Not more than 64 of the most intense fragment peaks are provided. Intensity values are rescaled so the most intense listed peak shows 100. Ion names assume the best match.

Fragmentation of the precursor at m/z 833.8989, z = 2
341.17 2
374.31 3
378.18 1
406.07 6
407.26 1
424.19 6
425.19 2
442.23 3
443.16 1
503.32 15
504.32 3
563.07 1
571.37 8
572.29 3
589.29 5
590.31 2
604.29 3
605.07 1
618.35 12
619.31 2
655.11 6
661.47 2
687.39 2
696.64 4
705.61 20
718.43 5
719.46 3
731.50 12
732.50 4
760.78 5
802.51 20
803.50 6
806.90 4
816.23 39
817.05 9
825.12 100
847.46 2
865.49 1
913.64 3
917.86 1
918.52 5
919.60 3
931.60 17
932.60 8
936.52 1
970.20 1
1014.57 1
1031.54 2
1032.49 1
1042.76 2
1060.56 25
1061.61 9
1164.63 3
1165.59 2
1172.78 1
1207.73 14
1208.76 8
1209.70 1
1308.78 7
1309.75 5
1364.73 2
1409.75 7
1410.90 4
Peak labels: 374.31 is y3+ +AKR, 503.32 is y4+ +E, 618.35 is y5+ +D, 731.50 is y6+ +L, 802.51 is y7+ +A, 931.60 is y8+ +E, 1060.56 is y9+ +E, 1207.73 is y10+ +F, 604.29 is y10++, 1308.78 is y11+ +T, 655.11 is y11++, 1409.75 is y12+ +T, 705.61 is y12++, 1164.63 is b10+, 913.64 is y8-H2O+, 341.17 is b3-H2O+, 442.23 is b4-H2O+, 589.29 is b5-H2O+, 718.43 is b6-H2O+, 918.52 is b8-H2O+, 1031.54 is b9-H2O+, 825.12 is p-H2O++, 504.32 is y4+ isotope, 619.31 is y5+ isotope, 732.50 is y6+ isotope, 803.50 is y7+ isotope, 919.60 is b8-H2O+ isotope, 932.60 is y8+ isotope, 1061.61 is y9+ isotope, 1165.59 is b10+ isotope, 1208.76 is y10+ isotope, 1309.75 is y11+ isotope, 1410.90 is y12+ isotope
Interpretation: EQTTFEEALDEAKR
Posterior probability: 99%
Next best: none close
Molecular formula: C70H111N19O28
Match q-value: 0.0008
Protein: Homoserine dehydrogenase (metL, A0A0H3K8E1)
Residues: 172-185
Organism: Staphylococcus aureus
Neutral mass: 1665.783 Da
Residues the ladder does not order: E1-Q2, A12-R14

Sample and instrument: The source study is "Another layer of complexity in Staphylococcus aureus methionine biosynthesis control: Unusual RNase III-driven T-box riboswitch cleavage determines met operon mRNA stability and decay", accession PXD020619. Species: Staphylococcus aureus subsp. aureus str. Newman. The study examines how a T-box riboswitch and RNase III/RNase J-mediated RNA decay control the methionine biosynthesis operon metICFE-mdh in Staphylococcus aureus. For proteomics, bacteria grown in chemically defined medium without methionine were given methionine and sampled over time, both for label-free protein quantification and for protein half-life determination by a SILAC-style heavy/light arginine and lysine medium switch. Experimental condition: strain: Newman; material: cells; medium: chemically defined medium without methionine; treatment: methionine addition after methionine deprivation; dose: 10 mM methionine. The protease used was trypsin. Fragment tolerance: 0.5 m/z.